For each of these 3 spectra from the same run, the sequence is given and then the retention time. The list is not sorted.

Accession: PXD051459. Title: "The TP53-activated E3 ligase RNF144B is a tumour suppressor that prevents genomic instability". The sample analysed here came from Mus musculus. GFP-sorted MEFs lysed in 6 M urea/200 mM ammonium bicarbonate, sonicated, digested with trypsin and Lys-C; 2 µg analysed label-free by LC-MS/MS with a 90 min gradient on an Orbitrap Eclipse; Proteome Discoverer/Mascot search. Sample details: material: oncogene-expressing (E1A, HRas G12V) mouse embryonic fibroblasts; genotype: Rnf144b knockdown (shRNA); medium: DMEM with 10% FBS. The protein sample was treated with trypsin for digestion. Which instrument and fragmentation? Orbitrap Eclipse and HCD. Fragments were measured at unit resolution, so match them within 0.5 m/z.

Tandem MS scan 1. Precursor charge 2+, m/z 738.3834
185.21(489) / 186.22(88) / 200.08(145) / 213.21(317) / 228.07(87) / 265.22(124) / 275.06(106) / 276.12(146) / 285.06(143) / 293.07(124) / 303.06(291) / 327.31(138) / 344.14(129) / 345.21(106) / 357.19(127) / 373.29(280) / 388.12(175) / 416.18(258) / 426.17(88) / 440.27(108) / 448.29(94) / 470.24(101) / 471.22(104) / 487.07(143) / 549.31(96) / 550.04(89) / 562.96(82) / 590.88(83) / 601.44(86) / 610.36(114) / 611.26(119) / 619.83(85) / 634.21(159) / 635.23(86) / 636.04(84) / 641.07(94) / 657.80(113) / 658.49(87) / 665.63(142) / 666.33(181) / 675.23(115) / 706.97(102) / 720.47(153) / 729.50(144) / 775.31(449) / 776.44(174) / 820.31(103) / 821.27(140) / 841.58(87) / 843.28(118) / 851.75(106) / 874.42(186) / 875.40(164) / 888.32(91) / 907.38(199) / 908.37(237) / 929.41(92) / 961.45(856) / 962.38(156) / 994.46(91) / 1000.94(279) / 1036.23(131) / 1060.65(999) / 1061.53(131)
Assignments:
345.21: y3
775.31: y7
874.42: y8
961.45: y9
1060.65: y10
303.06: b3
470.24: y5-NH3
285.06: b3-H2O
843.28: b8-H2O
275.06: a3
388.12: y7++ or a4
416.18: b4 or y4
729.50: prec-H2O++
776.44: y7 isotope
962.38: y9 isotope
1061.53: y10 isotope
Interpretation: STNIVSVC(+57.02)QAAGLR, 99%
Recorded at 54.0 min

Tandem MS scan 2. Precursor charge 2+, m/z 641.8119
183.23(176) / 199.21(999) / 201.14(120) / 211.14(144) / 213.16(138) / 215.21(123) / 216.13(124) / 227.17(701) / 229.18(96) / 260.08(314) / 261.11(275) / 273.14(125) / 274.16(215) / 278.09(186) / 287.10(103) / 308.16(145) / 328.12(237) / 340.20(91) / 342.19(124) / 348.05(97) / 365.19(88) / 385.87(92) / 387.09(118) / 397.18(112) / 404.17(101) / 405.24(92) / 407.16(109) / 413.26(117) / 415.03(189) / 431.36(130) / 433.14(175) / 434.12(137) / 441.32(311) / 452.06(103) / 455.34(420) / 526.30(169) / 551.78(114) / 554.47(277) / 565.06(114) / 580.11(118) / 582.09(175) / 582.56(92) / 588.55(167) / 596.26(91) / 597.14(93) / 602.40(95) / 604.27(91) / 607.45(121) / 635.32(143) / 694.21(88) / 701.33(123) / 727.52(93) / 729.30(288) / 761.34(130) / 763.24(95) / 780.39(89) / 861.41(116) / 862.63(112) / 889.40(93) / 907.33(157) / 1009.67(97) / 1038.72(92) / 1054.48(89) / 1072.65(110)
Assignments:
278.09: y2
365.19: y3
582.09: y5
729.30: y6
227.17: b2
340.20: b3
455.34: b4
554.47: b5
701.33: b6
861.41: b7
260.08: y2-H2O
404.17: y4-H2O
199.21: a2
Interpretation: LILDVFC(+57.02)GSQM, 99%
Recorded at 95.2 min

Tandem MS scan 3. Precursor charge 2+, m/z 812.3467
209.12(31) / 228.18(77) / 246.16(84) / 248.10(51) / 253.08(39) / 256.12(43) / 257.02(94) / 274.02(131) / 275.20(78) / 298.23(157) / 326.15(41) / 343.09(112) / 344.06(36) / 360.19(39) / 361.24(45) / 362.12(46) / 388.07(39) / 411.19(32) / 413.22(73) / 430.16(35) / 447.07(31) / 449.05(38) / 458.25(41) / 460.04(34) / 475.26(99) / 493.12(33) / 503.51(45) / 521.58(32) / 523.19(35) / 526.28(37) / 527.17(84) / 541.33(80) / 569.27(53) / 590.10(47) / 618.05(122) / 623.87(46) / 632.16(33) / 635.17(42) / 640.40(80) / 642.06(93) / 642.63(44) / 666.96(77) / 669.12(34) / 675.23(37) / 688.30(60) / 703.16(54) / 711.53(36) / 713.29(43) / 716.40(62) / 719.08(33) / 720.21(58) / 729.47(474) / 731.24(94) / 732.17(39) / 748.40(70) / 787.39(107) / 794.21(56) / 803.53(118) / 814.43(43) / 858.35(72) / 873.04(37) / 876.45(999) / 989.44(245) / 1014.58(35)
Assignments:
298.23: y3
413.22: y4
541.33: y5
729.47: y7
876.45: y8
989.44: y9
274.02: b2
361.24: b3
748.40: b6
858.35: y8-H2O
256.12: b2-H2O
343.09: b3-H2O
731.24: b6-NH3
246.16: a2
803.53: prec-H2O++
732.17: b6-NH3 isotope
Interpretation: WSSC(+57.02)NIFSTQDHAA, 99%
Recorded at 59.0 min